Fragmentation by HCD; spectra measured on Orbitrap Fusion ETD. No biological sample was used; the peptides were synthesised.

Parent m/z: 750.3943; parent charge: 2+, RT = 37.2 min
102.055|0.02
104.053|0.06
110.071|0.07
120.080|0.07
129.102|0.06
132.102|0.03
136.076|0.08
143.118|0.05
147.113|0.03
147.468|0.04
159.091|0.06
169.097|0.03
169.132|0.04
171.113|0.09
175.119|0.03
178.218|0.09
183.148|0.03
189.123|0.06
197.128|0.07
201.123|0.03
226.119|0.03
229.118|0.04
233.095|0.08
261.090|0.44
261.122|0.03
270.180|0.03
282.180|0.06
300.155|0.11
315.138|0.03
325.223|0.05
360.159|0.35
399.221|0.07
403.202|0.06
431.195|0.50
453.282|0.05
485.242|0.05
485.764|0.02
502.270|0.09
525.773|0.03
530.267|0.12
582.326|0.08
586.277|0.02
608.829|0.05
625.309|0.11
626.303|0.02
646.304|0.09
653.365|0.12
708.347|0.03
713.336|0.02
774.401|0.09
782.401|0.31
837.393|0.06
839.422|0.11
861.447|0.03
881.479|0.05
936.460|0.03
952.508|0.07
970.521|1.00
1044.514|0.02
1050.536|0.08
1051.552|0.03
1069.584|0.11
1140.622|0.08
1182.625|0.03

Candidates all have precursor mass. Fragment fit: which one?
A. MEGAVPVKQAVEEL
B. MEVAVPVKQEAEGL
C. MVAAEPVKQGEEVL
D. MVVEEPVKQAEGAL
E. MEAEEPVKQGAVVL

MEVAVPVKQEAEGL (B). For the b and y ions, the match counts are 2 for A, 13 for B, 1 for C, 1 for D and 2 for E.

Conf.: 99%
Annotation: y1 132.102 | y2 189.123 | y6 646.304 | y7 774.401 | y9 970.521 | y9 2+ 485.764 | y10 1069.584 | y11 1140.622 | b2 261.090 | b3 360.159 | b4 431.195 | b5 530.267 | b11 1182.625 | y2-H2O 171.113 | y3-H2O 300.155 | y9-H2O 952.508 | a2 233.095 | a4 403.202 | a5 502.270 | VP-CO internal 169.132 | VP internal 197.128 | EV-CO internal 201.123 | EV internal 229.118 | VAV internal 270.180 | PVK internal 325.223 | EVAV internal 399.221 | PVKQ internal 453.282 | PVKQE internal 582.326 | PVKQEA internal 653.365 | imm(E) 102.055 | imm(M) 104.053